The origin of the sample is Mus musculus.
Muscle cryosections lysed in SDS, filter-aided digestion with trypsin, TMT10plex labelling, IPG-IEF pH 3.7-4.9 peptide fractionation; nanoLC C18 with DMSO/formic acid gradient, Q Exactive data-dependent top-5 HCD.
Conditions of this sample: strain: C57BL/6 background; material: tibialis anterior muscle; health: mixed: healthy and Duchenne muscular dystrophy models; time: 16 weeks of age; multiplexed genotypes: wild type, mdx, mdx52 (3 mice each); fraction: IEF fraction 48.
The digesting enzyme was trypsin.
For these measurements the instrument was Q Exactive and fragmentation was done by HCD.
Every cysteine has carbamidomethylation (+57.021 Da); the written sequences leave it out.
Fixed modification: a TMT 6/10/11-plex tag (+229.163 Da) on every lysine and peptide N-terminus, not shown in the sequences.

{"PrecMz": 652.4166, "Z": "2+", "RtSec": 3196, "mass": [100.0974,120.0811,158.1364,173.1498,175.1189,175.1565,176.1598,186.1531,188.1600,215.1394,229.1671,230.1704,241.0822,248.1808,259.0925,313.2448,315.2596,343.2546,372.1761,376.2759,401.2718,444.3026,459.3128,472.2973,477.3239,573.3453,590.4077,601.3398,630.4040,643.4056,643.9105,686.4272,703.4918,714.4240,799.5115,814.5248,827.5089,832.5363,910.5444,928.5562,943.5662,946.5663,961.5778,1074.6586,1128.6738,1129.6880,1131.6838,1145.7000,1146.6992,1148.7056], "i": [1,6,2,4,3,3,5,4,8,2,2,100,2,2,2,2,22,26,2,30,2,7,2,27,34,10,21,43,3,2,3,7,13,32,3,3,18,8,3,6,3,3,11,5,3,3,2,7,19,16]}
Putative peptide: none found